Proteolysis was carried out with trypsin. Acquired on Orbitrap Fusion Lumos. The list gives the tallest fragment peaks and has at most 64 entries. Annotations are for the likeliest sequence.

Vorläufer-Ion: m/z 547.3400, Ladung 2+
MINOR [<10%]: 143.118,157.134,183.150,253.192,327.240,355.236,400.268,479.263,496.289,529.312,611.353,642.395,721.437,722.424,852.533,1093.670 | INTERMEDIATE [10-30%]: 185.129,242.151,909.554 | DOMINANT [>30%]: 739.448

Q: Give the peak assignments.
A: 157.134 a_2 | 185.129 b_2 | 242.151 b_3 | 327.240 a_4 | 355.236 b_4 | 400.268 y_3 | 496.289 int. PIER | 529.312 y_4 | 642.395 y_5 | 721.437 y_6-H2O | 722.424 y_6-NH3 | 739.448 y_6 | 852.533 y_7 | 909.554 y_8 | 1093.670 parent

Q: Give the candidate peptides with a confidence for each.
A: ALGLPIERPK
How sure: 0.99
Alternatives: none close

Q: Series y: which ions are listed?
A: y3, y4, y5, y6, y7 and y8.

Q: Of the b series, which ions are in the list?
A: b2, b3 and b4.

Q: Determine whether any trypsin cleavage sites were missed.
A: No.